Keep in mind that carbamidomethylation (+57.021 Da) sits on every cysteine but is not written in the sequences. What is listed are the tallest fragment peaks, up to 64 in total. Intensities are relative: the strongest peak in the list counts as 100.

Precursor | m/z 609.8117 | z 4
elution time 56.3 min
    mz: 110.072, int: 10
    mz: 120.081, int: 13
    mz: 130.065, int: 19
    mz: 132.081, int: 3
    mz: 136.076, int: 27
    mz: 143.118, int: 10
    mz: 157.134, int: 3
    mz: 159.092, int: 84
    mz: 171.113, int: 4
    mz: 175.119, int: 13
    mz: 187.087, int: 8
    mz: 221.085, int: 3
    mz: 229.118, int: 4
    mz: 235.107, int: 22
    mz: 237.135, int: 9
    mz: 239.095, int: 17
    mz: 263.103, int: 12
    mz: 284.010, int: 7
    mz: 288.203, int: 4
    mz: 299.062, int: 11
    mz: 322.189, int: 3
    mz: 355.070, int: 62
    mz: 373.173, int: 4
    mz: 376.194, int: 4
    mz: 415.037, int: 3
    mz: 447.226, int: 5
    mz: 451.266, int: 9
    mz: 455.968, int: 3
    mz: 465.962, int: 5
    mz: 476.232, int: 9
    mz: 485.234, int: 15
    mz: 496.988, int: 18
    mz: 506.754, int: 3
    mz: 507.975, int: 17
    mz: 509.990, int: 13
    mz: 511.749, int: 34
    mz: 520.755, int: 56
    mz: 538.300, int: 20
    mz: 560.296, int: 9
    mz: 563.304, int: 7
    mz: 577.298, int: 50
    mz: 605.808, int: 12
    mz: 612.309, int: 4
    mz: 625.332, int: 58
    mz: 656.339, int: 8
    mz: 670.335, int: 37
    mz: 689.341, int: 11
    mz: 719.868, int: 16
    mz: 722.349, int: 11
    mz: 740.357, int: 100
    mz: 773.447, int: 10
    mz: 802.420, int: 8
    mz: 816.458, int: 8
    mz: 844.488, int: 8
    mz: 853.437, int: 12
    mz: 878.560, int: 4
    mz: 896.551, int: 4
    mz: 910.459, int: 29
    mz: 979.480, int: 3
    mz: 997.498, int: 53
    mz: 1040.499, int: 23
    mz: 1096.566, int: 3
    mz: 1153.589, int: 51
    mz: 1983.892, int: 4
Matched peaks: 110.072 [immonium H], 136.076 [immonium Y], 159.092 [immonium W], 175.119 [y1], 288.203 [y2], 373.173 [int SGLD], 447.226 [y8-17^2], 451.266 [y3], 538.300 [y4], 625.332 [y5], 722.349 [y6-18], 740.357 [y6], 853.437 [y7], 910.459 [y8], 979.480 [y9-18], 997.498 [y9], 1096.566 [y10]
Likeliest peptide: [+42.0106]-VHMKDVMSALWVSGLDSSYLR (high)
Cleavages seen: 10 of 20
Source protein: Gigaxonin (GAN, Q9H2C0)
Protein positions: 212-232
Organism: Homo sapiens
Neutral mass: 2435.218 Da
Residues whose order the peaks leave open: V1-W11

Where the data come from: Taxon: Homo sapiens. The digest was prepared with trypsin. Fragment ions were generated by HCD.